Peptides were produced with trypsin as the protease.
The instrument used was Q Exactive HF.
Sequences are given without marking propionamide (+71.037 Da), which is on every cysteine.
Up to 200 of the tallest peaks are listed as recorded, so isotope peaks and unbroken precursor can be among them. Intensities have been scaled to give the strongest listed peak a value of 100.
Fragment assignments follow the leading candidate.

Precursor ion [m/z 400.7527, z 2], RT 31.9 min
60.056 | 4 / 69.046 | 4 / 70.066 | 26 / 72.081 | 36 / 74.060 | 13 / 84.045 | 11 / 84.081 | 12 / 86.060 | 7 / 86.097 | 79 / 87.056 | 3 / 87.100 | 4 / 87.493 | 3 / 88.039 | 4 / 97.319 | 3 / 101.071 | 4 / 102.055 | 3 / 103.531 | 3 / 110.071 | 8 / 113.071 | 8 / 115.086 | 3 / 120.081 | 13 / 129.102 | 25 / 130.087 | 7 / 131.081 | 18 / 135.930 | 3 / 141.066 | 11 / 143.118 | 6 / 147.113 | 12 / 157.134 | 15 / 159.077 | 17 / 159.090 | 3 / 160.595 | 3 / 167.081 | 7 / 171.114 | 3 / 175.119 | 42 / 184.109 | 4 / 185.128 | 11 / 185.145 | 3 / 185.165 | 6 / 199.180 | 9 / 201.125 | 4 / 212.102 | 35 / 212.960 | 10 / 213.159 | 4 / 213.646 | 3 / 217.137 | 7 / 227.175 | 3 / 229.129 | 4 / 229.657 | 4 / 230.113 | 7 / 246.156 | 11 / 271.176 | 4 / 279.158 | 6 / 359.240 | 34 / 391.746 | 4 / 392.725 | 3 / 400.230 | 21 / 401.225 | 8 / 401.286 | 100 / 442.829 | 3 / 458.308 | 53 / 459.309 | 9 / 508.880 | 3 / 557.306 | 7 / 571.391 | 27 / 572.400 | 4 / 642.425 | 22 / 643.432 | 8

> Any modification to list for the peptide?
Nope.

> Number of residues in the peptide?
8 residues in total.

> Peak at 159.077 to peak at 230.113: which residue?
Delta = 71.036; match: alanine (A) (residue mass 71.037).

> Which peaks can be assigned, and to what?
- 175.119: y1
- 246.156: y2
- 359.240: y3
- 458.308: y4
- 229.657: y4(2+)
- 571.391: y5
- 642.425: y6
- 159.077: b2
- 230.113: b3
- 229.129: y2-17
- 141.066: b2-18
- 212.102: b3-18
- 131.081: a2
- 391.746: p-18(2+)
- 157.134: internal AL-28
- 185.128: internal AL
- 185.165: internal LV-28
- 213.159: internal LV
- 72.081: imm V
- 74.060: imm T
- 86.097: imm L/I
- 87.100: imm L/I M+1
- 459.309: y4 M+1
- 572.400: y5 M+1
- 643.432: y6 M+1

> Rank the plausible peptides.
GTALVLAR, confident, 99%

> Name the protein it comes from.
Transportin-3 (TNPO3, A5D7C4), residues 564 to 571.

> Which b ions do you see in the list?
b2 and b3.

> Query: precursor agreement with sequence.
The theoretical value, m/z 400.7531, yields a relative error of -0.9 ppm.

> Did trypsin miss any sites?
None were missed.